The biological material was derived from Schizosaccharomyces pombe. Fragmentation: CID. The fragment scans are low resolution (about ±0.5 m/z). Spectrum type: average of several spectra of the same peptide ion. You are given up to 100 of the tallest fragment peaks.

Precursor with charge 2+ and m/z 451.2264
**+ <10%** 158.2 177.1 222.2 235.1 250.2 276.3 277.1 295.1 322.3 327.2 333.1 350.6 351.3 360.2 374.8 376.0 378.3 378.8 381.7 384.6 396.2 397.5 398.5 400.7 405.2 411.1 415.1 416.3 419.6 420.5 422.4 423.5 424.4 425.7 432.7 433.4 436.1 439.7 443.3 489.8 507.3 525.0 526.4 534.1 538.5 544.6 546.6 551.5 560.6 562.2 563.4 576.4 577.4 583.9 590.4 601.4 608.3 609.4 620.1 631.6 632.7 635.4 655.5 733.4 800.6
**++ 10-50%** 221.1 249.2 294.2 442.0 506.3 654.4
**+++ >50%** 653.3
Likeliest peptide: TFFPDFK
Estimated confidence: 90%
Order not shown by the fragments: T1-F2, P4-D5, F6-K7
Ion assignments:
294.2	y2
506.3	y4
653.3	y5
249.2	b2
396.2	b3
608.3	b5
635.4	y5-H2O
221.1	a2
442.0	precursor-H2O 2+
507.3	y4 13C
609.4	b5 13C
654.4	y5 13C